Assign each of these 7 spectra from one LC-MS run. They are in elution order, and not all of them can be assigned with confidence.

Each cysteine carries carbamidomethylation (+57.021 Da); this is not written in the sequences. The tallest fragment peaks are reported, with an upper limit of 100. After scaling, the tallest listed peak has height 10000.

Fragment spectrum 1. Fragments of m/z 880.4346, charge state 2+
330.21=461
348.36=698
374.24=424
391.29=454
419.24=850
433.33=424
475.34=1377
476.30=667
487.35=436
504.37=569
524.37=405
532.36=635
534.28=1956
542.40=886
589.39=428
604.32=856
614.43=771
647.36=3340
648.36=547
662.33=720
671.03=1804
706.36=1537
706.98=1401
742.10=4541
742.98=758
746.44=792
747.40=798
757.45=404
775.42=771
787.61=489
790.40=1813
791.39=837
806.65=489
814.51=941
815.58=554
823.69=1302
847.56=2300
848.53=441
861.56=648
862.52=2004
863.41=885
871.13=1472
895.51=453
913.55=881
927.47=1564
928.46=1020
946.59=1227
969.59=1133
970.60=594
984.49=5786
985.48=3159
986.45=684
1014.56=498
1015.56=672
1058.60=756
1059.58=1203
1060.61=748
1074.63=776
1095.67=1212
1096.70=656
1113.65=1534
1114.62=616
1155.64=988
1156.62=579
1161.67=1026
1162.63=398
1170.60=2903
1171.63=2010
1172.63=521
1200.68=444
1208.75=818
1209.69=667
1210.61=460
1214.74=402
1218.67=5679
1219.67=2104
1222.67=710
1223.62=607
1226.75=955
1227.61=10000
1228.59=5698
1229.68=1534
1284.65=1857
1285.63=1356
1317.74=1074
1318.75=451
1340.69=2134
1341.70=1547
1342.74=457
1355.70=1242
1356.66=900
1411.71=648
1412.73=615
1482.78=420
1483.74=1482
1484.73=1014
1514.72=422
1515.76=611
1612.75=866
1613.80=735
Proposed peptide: LYAALGWGHWEAQEK via the M+1 peak, almost certain
Monoisotopic mass: 1757.8526 Da | Measured neutral mass: 1758.855 Da (M+1 peak)
Peak assignments: 330.21 b3-H2O | 348.36 b3 | 391.29 a4 | 419.24 b4 | 475.34 y4 | 504.37 a5 | 532.36 b5 | 589.39 b6 | 604.32 y5 | 614.43 y10^2+ | 671.03 y11^2+ | 706.36 y12^2+ | 742.10 y13^2+ | 757.45 b7-H2O | 775.42 b7 | 790.40 y6 | 791.39 y6 isotope | 814.51 b8-H2O | 815.58 b8-H2O isotope | 823.69 y14^2+ | 871.13 precursor-H2O^2+ | 927.47 y7 | 928.46 y7 isotope | 969.59 b9 | 970.60 b9 isotope | 984.49 y8 | 985.48 y8 isotope | 1155.64 b10 | 1156.62 b10 isotope | 1170.60 y9 | 1171.63 y9 isotope | 1227.61 y10 | 1228.59 y10 isotope | 1284.65 b11 | 1285.63 b11 isotope | 1340.69 y11 | 1341.70 y11 isotope | 1355.70 b12 | 1356.66 b12 isotope | 1411.71 y12 | 1412.73 y12 isotope | 1482.78 y13 | 1483.74 b13 | 1484.73 b13 isotope | 1612.75 b14 | 1613.80 b14 isotope

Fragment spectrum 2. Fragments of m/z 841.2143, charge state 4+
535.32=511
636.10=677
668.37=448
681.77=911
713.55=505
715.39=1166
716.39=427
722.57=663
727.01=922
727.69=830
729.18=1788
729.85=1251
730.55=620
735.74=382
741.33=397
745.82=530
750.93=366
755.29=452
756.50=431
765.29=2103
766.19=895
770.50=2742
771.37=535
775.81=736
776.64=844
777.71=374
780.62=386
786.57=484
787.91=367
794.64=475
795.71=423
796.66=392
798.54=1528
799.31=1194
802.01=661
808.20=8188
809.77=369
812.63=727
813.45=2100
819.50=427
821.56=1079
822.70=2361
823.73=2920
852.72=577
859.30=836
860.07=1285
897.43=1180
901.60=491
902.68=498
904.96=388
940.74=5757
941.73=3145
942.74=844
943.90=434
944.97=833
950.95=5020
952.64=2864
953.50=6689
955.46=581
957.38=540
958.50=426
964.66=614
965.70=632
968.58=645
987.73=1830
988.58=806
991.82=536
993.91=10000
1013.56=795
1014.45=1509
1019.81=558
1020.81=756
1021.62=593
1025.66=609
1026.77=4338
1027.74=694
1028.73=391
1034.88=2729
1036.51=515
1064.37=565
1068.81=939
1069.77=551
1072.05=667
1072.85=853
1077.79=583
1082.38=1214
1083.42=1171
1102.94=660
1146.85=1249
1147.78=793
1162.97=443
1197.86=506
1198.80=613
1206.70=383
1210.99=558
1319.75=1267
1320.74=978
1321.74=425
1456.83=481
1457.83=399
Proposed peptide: LGLVECLNHGLLHPYPVLHEKPGEVVAQIK via the M+2 peak, almost certain
Monoisotopic mass: 3358.8224 Da | Measured neutral mass: 3360.828 Da (M+2 peak)
Peak assignments: 729.18 b13^2+ | 786.57 y7 | 822.70 y15^2+ | 859.30 b15^2+ or y23^3+ | 940.74 y9 | 941.73 y9 isotope | 952.64 y17^2+ | 1013.56 b18^2+ | 1036.51 b9 | 1068.81 y10 or y19-H2O^2+ | 1077.79 y19^2+ | 1082.38 b19^2+ | 1146.85 b20^2+ | 1206.70 b11 | 1319.75 b12 | 1320.74 b12 isotope | 1456.83 b13 | 1457.83 b13 isotope

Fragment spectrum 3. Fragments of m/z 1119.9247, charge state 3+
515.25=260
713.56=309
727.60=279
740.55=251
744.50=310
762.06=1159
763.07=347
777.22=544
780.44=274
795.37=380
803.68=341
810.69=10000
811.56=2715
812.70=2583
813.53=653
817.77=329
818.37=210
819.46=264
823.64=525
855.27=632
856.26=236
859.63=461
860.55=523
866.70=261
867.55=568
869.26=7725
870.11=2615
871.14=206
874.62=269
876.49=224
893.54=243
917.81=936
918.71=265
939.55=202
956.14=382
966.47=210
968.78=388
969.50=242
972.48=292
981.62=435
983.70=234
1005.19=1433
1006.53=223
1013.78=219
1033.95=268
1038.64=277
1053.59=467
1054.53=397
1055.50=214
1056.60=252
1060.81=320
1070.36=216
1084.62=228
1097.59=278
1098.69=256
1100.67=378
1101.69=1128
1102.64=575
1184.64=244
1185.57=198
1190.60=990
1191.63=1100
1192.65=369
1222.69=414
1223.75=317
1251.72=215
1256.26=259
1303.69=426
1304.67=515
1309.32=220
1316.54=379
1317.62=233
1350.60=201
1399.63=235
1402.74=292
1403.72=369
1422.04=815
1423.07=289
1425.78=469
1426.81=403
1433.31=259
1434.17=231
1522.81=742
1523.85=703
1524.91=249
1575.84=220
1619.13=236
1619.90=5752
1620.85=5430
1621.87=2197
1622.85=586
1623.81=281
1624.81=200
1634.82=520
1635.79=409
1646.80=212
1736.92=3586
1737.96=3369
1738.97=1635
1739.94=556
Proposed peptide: KLTGDPHLSFVEEVALPPPEVQIDLAEQQR via the M+2 peak, highly likely
Monoisotopic mass: 3354.7460 Da | Measured neutral mass: 3356.752 Da (M+2 peak)
Peak assignments: 515.25 b5 | 744.50 y6 | 762.06 y13^2+ | 810.69 y14^2+ | 869.26 b16^2+ | 917.81 b17^2+ | 972.48 y8 | 1005.19 y27^3+ | 1100.67 y9 | 1425.78 y12 | 1426.81 y12 isotope | 1522.81 y13 | 1523.85 y13 isotope | 1619.90 y14 | 1620.85 y14 isotope | 1736.92 b16 | 1737.96 b16 isotope

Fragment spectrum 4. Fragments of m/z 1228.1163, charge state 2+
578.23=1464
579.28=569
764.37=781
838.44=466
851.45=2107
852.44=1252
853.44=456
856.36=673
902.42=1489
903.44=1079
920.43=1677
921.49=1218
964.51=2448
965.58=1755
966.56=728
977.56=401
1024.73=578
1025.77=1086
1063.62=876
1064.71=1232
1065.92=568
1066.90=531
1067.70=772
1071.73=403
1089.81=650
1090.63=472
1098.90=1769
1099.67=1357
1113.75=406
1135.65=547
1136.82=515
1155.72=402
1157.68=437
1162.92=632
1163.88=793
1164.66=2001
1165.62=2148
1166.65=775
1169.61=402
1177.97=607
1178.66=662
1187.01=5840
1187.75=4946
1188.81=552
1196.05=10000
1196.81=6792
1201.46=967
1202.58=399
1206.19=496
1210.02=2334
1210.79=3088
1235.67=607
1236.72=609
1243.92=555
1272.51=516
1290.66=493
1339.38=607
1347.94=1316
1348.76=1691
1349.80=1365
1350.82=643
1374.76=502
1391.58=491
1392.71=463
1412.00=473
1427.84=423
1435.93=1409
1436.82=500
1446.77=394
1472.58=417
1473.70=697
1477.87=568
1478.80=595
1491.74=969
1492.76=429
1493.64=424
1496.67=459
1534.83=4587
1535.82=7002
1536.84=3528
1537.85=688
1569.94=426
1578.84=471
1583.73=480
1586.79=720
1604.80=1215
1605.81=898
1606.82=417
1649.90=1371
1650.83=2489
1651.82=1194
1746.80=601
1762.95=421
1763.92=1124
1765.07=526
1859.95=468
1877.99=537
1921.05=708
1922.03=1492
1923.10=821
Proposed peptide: EEM[+15.9949]KGTIDGELATVISSVSLACK via the M+1 peak, almost certain
Monoisotopic mass: 2453.2029 Da | Measured neutral mass: 2454.218 Da (M+1 peak)
Peak assignments: 578.23 y5 | 579.28 y5 isotope | 764.37 y7 | 851.45 y8 | 852.44 y8 isotope | 902.42 b8-H2O | 920.43 b8 | 921.49 b8 isotope | 964.51 y9 | 965.58 y9 isotope | 977.56 b9 | 1063.62 y10 | 1098.90 y21^2+ | 1164.66 y11 | 1201.46 b11-H2O | 1235.67 y12 | 1272.51 b12-H2O | 1290.66 b12 | 1348.76 y13 | 1349.80 y13 isotope | 1391.58 b13 | 1392.71 b13 isotope | 1473.70 b14-NH3 | 1477.87 y14 | 1478.80 y14 isotope | 1534.83 y15 | 1586.79 b15-NH3 | 1649.90 y16 | 1762.95 y17 | 1859.95 b18-NH3 | 1921.05 y19

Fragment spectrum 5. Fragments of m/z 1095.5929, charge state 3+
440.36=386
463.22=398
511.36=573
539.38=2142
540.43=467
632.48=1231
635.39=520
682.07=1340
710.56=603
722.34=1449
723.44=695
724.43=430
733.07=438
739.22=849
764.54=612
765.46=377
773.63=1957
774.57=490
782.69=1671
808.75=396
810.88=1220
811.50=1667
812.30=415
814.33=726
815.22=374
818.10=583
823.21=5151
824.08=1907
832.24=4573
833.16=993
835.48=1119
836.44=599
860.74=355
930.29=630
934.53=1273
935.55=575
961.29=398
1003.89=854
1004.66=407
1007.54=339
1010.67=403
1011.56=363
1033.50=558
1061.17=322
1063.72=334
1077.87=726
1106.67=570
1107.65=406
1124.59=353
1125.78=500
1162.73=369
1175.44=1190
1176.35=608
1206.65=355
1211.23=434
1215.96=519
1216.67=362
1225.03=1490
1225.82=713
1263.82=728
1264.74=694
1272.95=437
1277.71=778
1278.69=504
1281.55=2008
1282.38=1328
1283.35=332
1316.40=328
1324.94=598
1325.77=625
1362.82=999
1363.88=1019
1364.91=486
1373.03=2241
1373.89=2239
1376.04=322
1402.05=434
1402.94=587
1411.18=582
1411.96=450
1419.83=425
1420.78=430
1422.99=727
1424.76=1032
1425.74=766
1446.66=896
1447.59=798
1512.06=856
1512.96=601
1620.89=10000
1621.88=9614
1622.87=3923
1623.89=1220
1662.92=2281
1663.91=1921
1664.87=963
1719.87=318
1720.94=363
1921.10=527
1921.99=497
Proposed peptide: RLAVVPQGGNTGLVGGSVPVFDEVVLSTAAMNK via the M+2 peak, highly likely
Monoisotopic mass: 3281.7442 Da | Measured neutral mass: 3283.757 Da (M+2 peak)
Peak assignments: 440.36 b4 | 463.22 y4 | 511.36 a5 | 539.38 b5 | 540.43 b5 isotope | 632.48 b13^2+ | 635.39 y6 | 682.07 b14^2+ | 710.56 b15^2+ | 722.34 y7 | 723.44 y7 isotope | 739.22 b16^2+ | 764.54 b7 | 765.46 b7 isotope | 773.63 b17-H2O^2+ | 782.69 b17^2+ | 810.88 y15^2+ | 823.21 b18-H2O^2+ | 832.24 b18^2+ | 835.48 y8 | 836.44 y8 isotope | 930.29 b20^2+ | 934.53 y9 | 935.55 y9 isotope | 1003.89 b21^2+ | 1010.67 y20^2+ | 1033.50 y10 | 1061.17 b22^2+ | 1125.78 b23^2+ | 1162.73 y11 | 1175.44 b24^2+ | 1225.03 b25^2+ | 1263.82 b13 | 1264.74 b13 isotope | 1277.71 y12 | 1278.69 y12 isotope | 1281.55 b26^2+ | 1324.94 b27^2+ | 1362.82 b14 | 1363.88 y28-H2O^2+ | 1373.03 y28^2+ | 1419.83 b15 | 1420.78 b15 isotope | 1424.76 y13 | 1425.74 y13 isotope | 1446.66 b30^2+ | 1512.06 b31^2+ | 1620.89 y15 | 1621.88 y15 isotope | 1662.92 b18 | 1663.91 b18 isotope | 1719.87 y16 | 1720.94 y16 isotope | 1921.10 y19 | 1921.99 y19 isotope

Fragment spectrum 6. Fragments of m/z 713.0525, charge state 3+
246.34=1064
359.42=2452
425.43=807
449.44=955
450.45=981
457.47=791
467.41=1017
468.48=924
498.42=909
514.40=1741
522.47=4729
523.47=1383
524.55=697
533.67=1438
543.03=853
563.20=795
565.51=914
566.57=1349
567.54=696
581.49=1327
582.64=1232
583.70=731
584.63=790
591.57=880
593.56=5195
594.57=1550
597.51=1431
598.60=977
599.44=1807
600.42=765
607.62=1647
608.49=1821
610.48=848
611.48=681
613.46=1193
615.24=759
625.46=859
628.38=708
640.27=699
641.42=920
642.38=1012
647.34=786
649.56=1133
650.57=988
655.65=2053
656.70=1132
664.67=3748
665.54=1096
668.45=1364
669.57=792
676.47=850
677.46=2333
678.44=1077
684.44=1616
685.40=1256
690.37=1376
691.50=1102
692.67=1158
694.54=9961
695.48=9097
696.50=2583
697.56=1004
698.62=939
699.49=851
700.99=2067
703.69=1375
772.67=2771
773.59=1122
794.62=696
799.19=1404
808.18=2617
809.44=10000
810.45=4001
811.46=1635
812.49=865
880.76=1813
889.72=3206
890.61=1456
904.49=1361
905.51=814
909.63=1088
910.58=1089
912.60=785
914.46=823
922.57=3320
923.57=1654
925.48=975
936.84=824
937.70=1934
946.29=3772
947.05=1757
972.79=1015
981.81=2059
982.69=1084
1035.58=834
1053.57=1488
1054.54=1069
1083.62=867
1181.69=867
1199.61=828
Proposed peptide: TAKPLVDSISAMLTDAYIAR via the M+1 peak, almost certain
Monoisotopic mass: 2135.1296 Da | Measured neutral mass: 2136.136 Da (M+1 peak)
Peak assignments: 246.34 y2 | 359.42 y3 | 522.47 y4 | 523.47 y4 isotope | 563.20 y10^2+ | 593.56 y5 | 594.57 y5 isotope | 610.48 b6 | 655.65 b13-H2O^2+ or y18^3+ | 664.67 b13^2+ | 772.67 b15^2+ | 794.62 b8-H2O | 808.18 b16^2+ | 809.44 y7 | 810.45 y7 isotope | 889.72 b17^2+ | 922.57 y8 | 923.57 y8 isotope | 946.29 b18^2+ | 981.81 b19^2+ | 1053.57 y9 | 1054.54 y9 isotope | 1083.62 b11

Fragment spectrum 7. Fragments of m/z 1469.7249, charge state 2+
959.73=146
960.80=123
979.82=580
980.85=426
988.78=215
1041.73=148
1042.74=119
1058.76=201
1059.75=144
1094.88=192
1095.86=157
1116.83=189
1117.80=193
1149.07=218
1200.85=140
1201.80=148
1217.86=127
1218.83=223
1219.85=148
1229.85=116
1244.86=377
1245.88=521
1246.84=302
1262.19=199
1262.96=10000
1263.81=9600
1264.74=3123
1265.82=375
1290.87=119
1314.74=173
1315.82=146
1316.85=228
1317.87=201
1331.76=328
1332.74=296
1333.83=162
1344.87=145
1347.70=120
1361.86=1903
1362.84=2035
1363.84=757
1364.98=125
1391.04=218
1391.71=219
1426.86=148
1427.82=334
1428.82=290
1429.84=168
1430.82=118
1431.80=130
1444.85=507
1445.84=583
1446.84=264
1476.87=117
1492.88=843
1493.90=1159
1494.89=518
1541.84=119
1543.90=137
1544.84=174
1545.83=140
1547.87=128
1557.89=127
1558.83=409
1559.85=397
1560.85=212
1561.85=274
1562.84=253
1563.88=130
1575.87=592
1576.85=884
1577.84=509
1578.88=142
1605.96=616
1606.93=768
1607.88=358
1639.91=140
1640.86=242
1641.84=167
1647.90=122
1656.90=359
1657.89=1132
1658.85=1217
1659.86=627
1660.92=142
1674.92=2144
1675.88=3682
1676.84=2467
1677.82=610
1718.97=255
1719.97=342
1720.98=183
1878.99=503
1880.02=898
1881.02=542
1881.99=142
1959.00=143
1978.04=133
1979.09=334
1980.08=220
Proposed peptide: NMISGAAQADVCLLMVPADGNFTTAIQK via the M+2 peak, more likely than not / N[+0.9840]MISGAAQADVCLLMVPADGNFTTAIQK via the M+1 peak, less likely / NMISGAAQ[+0.9840]ADVCLLMVPADGNFTTAIQK via the M+1 peak, less likely
Measured neutral mass: 2937.435 Da (M+2 peak)
Peak assignments (first sequence): 1262.96 y12 | 1263.81 y12 isotope | 1331.76 b13 | 1332.74 b13 isotope | 1361.86 y13 | 1362.84 y13 isotope | 1427.82 b14-NH3 | 1428.82 b14-NH3 isotope | 1444.85 b14 | 1492.88 y14 | 1558.83 b15-NH3 | 1559.85 b15-NH3 isotope | 1575.87 b15 | 1605.96 y15 | 1606.93 y15 isotope | 1656.90 b16-H2O | 1657.89 b16-NH3 | 1658.85 b16-NH3 isotope | 1674.92 b16 | 1718.97 y16 | 1878.99 y17

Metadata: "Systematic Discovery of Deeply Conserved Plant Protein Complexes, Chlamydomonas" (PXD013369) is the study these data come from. The sample comes from Chlamydomonas reinhardtii. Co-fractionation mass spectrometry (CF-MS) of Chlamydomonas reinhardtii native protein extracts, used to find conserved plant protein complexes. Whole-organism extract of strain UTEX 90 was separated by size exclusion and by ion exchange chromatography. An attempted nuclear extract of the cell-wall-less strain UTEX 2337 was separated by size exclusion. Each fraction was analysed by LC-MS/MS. Recorded for this sample: run type: fraction series; material: whole cells; fraction: 50. For digestion, trypsin was used. Peptides were fragmented with CID. Low-resolution MS/MS; allow 0.5 m/z on fragment masses.